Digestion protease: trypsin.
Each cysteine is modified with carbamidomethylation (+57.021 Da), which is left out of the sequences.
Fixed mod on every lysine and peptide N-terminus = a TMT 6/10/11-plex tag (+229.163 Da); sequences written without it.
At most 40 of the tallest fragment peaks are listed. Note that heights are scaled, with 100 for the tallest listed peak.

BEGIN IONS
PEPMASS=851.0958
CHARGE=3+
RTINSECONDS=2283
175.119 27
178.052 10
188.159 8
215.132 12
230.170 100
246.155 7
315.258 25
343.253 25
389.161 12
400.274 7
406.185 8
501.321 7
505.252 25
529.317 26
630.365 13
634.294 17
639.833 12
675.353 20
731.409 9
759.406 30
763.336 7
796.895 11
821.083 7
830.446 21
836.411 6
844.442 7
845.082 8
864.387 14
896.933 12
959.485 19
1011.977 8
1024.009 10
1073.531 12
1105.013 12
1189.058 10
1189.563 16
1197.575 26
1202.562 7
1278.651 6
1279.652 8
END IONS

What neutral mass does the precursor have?
Multiplying (m/z − 1.00728) by 3 gives a neutral mass of 2550.266 Da.

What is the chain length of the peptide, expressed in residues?
19 amino acid residues.

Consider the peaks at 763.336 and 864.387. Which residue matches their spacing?
The separation is 101.051, consistent with threonine (T) at residue mass 101.048.

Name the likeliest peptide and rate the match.
#1 IGETEAENEAGKTEEVCAR (0.99)

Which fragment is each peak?
y1+: 175.119
intact tag: 230.170
y2+: 246.155
a1+: 315.258
b1+: 343.253
y3-NH3+: 389.161
b2+: 400.274
y3+: 406.185
a3+: 501.321
y4+: 505.252
b3+: 529.317
b4+: 630.365
y5+: 634.294
y9++: 639.833
y10++: 675.353
a5+: 731.409
b5+: 759.406
y6+: 763.336
y12++: 796.895
b6+: 830.446
b12++: 844.442
precursor-H2O+++: 845.082
y7+: 864.387
y14++: 896.933
b7+: 959.485
y16++: 1011.977
b15++: 1024.009
b8+: 1073.531
y18++: 1105.013
b9+: 1202.562
y9+: 1278.651
y9+ isotope: 1279.652

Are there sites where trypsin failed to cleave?
1, after K12.

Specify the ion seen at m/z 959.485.
The annotation at m/z 959.485 is b7+, which stands for the first 7 residues (IGETEAE), charge 1+.

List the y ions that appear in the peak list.
y1, y2, y3, y4, y5, y6, y7, y9, y10, y12, y14, y16 and y18.

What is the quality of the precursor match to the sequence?
Referenced to the computed m/z of 851.0952, the error is +0.7 ppm.